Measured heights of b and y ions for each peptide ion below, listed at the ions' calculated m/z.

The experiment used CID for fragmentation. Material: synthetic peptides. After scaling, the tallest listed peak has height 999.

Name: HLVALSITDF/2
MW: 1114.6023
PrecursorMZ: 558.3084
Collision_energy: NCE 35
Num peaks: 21
166.086 149 y1
251.150 13 b2
281.113 366 y2
311.190 4 b6²⁺
350.219 50 b3
367.732 273 b7²⁺
382.161 540 y3
418.255 259 b8²⁺
421.256 87 b4
475.769 232 b9²⁺
495.245 159 y4
534.340 987 b5
582.277 599 y5
621.372 241 b6
695.361 71 y6
734.456 786 b7
766.398 62 y7
835.504 695 b8
865.467 2 y8
950.531 999 b9
978.551 1 y9

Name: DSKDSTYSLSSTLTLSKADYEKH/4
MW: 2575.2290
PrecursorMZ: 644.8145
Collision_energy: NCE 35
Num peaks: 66
203.066 4 b2
207.111 4 y3²⁺
254.785 6 y6³⁺
267.114 9 b5²⁺
284.172 10 y2
288.642 13 y4²⁺
297.484 3 y7³⁺
317.638 7 b6²⁺
326.494 6 y8³⁺
331.161 10 b3
346.156 15 y5²⁺
364.189 4 y9³⁺
381.674 31 y6²⁺
399.169 13 b7²⁺
413.214 12 y3
442.685 65 b8²⁺
445.722 41 y7²⁺
446.188 41 b4
469.249 25 y12³⁺
489.238 44 y8²⁺
498.260 22 y13³⁺
499.227 39 b9²⁺
527.270 102 y14³⁺
542.743 101 b10²⁺
545.780 89 y9²⁺
564.965 91 y15³⁺
576.278 50 y4
586.259 32 b11²⁺
593.976 161 y16³⁺
596.304 200 y10²⁺
605.639 32 b17³⁺
629.318 73 b18³⁺
634.268 98 b6
636.783 52 b12²⁺
652.846 40 y11²⁺
667.660 17 b19³⁺
682.013 14 y18³⁺
691.305 22 y5
693.325 17 b13²⁺
703.370 228 y12²⁺
711.023 11 y19³⁺
722.015 42 b20³⁺
743.849 10 b14²⁺
746.886 399 y13²⁺
749.366 36 y20³⁺
762.342 42 y6
790.402 999 y14²⁺
792.064 69 y21³⁺
797.331 112 b7
800.391 13 b15²⁺
821.075 31 y22³⁺
843.907 40 b16²⁺
846.944 219 y15²⁺
884.363 131 b8
890.437 348 y7
890.460 348 y16²⁺
907.955 12 b17²⁺
971.991 19 y17²⁺
977.469 15 y8
997.447 32 b9
1000.987 17 b19²⁺
1082.518 7 b20²⁺
1084.479 9 b10
1090.553 6 y9
1147.040 2 b21²⁺
1272.559 3 b12

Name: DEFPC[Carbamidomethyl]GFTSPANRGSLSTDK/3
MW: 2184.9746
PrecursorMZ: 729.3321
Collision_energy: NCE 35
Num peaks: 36
245.077 56 b2
262.140 2 y2
282.155 4 y5²⁺
354.182 3 y7²⁺
363.187 3 y3
392.145 56 b3
432.233 2 y8²⁺
450.219 4 y4
489.198 7 b4
489.254 7 y9²⁺
524.773 2 y10²⁺
573.299 24 y11²⁺
616.815 35 y12²⁺
650.336 9 y6
667.339 53 y13²⁺
706.250 23 b6
707.357 25 y7
740.320 4 b13²⁺
740.873 21 y14²⁺
769.384 48 y15²⁺
849.399 50 y16²⁺
853.319 24 b7
863.458 8 y8
897.926 999 y17²⁺
912.404 10 b17²⁺
954.366 17 b8
971.460 173 y18²⁺
977.501 9 y9
1020.442 23 b19²⁺
1041.398 14 b9
1048.538 1 y10
1138.451 1 b10
1145.591 3 y11
1209.488 1 b11
1232.623 2 y12
1333.671 1 y13

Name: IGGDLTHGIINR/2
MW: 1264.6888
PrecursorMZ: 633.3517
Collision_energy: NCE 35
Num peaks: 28
228.134 8 b3
289.162 100 y2
343.161 197 b4
355.209 134 y6²⁺
376.190 1 b8²⁺
402.246 346 y3
405.733 63 y7²⁺
456.245 52 b5
462.275 190 y8²⁺
489.274 31 b10²⁺
515.330 123 y4
519.788 127 y9²⁺
546.296 18 b11²⁺
548.299 648 y10²⁺
557.293 64 b6
572.352 983 y5
576.810 844 y11²⁺
694.352 400 b7
709.410 999 y6
751.373 103 b8
810.458 740 y7
864.457 346 b9
923.542 189 y8
977.541 145 b10
1038.569 16 y9
1091.584 117 b11
1095.591 100 y10
1152.612 36 y11

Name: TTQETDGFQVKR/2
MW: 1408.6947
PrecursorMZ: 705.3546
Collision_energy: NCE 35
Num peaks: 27
203.103 5 b2
303.214 90 y2
331.161 14 b3
367.719 74 y6²⁺
402.282 96 y3
425.233 30 y7²⁺
460.204 87 b4
475.756 38 y8²⁺
530.341 145 y4
540.278 35 y9²⁺
561.251 31 b5
604.307 344 y10²⁺
618.299 3 b11²⁺
654.831 211 y11²⁺
676.278 183 b6
677.409 114 y5
733.300 9 b7
734.431 999 y6
849.458 302 y7
880.368 19 b8
950.505 447 y8
1008.427 21 b9
1079.548 284 y9
1107.495 41 b10
1207.607 78 y10
1235.590 13 b11
1308.654 3 y11

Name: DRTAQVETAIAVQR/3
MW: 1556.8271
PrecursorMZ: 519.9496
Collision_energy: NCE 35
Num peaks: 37
175.119 64 y1
187.095 6 b3²⁺
237.145 6 y4²⁺
272.135 18 b2
286.643 47 b5²⁺
293.687 119 y5²⁺
303.178 195 y2
329.206 45 y6²⁺
336.177 57 b6²⁺
373.183 7 b3
379.730 74 y7²⁺
400.698 239 b7²⁺
402.246 911 y3
444.220 53 b4
444.251 53 y8²⁺
451.222 175 b8²⁺
473.283 860 y4
486.741 434 b9²⁺
493.785 54 y9²⁺
543.283 578 b10²⁺
557.814 7 y10²⁺
572.279 156 b5
578.801 999 b11²⁺
586.367 865 y5
593.333 8 y11²⁺
628.336 427 b12²⁺
657.404 146 y6
671.347 132 b6
692.365 248 b13²⁺
758.452 171 y7
800.390 91 b7
887.495 21 y8
901.437 35 b8
972.474 141 b9
986.563 2 y9
1085.559 9 b10
1156.596 4 b11

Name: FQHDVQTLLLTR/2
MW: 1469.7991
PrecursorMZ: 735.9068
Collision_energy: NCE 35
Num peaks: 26
276.134 39 b2
276.167 39 y2
378.177 26 b6²⁺
389.251 39 y3
413.193 57 b3
422.766 7 y7²⁺
472.300 4 y8²⁺
502.335 68 y4
528.220 37 b4
598.327 999 b10²⁺
598.343 999 y10²⁺
615.419 45 y5
627.289 97 b5
662.373 34 y11²⁺
716.466 93 y6
755.347 37 b6
844.525 172 y7
856.395 28 b7
943.594 122 y8
969.479 29 b8
1058.620 197 y9
1082.563 61 b9
1195.647 206 b10
1195.679 206 y10
1296.695 18 b11
1323.738 42 y11

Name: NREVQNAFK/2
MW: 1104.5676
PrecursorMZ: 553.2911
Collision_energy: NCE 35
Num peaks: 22
240.134 3 y4²⁺
271.151 64 b2
294.181 321 y2
304.164 6 y5²⁺
314.164 20 b5²⁺
365.218 101 y3
371.186 105 b6²⁺
400.194 56 b3
406.704 235 b7²⁺
418.219 116 y7²⁺
479.261 151 y4
480.238 63 b8²⁺
496.270 91 y8²⁺
499.262 207 b4
607.320 80 y5
627.321 239 b5
706.388 96 y6
741.364 222 b6
812.401 999 b7
835.431 167 y7
959.469 807 b8
991.532 2 y8